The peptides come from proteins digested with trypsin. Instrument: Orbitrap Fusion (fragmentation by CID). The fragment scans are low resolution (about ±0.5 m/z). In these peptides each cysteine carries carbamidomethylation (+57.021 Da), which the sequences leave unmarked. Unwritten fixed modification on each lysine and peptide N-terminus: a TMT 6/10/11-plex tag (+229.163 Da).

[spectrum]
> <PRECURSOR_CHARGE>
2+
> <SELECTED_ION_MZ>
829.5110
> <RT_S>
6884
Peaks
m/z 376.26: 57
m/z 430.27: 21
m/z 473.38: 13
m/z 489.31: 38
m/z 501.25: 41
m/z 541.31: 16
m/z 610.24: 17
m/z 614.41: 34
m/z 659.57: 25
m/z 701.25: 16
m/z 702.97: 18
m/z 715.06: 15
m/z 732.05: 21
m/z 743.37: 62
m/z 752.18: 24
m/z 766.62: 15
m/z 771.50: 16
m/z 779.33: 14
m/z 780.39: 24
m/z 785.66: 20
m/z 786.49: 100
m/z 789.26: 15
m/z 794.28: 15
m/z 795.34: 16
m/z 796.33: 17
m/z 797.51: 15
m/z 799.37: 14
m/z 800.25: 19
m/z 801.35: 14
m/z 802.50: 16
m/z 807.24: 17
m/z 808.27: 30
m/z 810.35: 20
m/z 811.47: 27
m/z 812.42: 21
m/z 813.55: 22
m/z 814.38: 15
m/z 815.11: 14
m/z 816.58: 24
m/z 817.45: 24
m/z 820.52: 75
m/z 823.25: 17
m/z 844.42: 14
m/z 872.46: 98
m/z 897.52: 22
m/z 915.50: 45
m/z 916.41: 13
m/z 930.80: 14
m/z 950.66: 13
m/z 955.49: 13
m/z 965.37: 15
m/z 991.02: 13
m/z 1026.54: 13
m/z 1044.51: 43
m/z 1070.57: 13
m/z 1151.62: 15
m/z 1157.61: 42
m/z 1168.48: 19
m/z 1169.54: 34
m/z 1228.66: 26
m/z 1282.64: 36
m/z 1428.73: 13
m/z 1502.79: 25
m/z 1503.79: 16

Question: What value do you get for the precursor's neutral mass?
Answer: M = (m/z − 1.00728) × 2 = 1657.007 Da.

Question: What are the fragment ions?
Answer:
y1+ +K	376.26
y2+ +I	489.31
y5+ +PTV	786.49
y6+ +E	915.50
y7+ +E	1044.51
y8+ +L	1157.61
y9+ +A	1228.66
b2+ +SL	430.27
b3+ +A	501.25
b4+ +L	614.41
b5+ +E	743.37
b6+ +E	872.46
b8+ +PT	1070.57
b9+ +V	1169.54
b10+ +I	1282.64
y6-H2O+	897.52
y7-H2O+	1026.54
b9-H2O+	1151.62
a3+	473.38
a6+	844.42
prec-H2O++	820.52
y6+ isotope	916.41

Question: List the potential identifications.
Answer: {"SLALEEPTVIK": 0.99}

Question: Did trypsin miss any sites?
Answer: None.